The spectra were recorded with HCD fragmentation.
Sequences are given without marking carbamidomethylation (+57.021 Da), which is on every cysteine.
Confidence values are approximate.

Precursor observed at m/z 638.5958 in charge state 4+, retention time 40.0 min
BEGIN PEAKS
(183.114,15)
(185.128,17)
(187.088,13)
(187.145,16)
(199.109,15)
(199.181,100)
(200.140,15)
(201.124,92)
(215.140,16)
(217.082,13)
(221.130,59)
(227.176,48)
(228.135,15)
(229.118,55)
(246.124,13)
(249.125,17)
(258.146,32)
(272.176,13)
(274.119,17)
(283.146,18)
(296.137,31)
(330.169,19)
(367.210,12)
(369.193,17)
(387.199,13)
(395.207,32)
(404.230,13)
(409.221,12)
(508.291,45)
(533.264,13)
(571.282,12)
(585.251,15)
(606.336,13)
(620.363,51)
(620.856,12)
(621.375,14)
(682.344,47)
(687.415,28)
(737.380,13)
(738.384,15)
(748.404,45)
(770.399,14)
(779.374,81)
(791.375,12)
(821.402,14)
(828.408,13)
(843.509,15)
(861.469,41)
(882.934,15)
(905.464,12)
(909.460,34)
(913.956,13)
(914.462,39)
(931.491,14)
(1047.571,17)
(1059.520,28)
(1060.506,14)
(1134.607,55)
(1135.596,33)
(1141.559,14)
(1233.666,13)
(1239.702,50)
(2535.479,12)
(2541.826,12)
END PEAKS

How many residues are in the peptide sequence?
22 residues.

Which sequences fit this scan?
* LLVTGHIPTEEQVSWLSKEWAK	0.99

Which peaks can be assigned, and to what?
a2 199.181
y2-H2O 200.140
y2-NH3 201.124
y5^3 221.130
b2 227.176
int(VTG) 258.146
int(TGH) 296.137
y3-NH3 387.199
int(VTGH) 395.207
y3 404.230
int(TGHI) 409.221
y4 533.264
int(PTEEQ) 585.251
b6 621.375
y12-NH3^2 737.380
y6 748.404
y7 861.469
y15^2 909.460
y8 1047.571
y9 1134.607
y10 1233.666

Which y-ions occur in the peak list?
y3, y4, y5, y6, y7, y8, y9, y10 and y15.

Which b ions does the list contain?
b2 and b6.

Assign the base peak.
m/z 199.181 is labelled a2, which refers to the first 2 residues (LL), charge 1+, minus CO.